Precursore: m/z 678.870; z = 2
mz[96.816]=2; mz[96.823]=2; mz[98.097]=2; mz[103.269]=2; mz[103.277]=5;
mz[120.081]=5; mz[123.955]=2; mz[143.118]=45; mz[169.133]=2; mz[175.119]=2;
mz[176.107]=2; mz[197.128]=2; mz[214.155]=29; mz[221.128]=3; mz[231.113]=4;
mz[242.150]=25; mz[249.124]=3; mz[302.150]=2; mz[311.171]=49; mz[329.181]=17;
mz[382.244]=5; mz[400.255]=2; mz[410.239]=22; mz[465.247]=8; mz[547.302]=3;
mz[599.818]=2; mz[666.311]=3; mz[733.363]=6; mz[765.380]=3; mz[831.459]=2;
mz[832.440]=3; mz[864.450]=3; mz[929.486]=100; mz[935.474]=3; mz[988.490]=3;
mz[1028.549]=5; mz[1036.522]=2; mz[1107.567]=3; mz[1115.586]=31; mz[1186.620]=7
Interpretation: [Carbamidomethyl]-IASVPVGEAMLGR
Assignment confidence: fairly confident
Matched intensity: 85% | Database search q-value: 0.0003 | Measured neutral mass: 1355.725 Da | Stretches of unproven order: G7-E8, A9-G12
Peaks accounted for: 175.119 y1; 547.302 y5; 733.363 y7; 832.440 y8; 929.486 y9; 465.247 y9++; 1028.549 y10; 1115.586 y11; 1186.620 y12; 242.150 b2; 329.181 b3; 311.171 b3-H2O; 410.239 b4-H2O; 143.118 a1; 214.155 a2; 169.133 VP-CO internal; 197.128 VP internal

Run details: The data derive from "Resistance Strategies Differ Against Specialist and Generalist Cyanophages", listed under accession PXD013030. Sample details: organism: Synechococcus; treatment: uninfected. Digestion of the proteins employed trypsin. Run on Q Exactive, fragmented with HCD.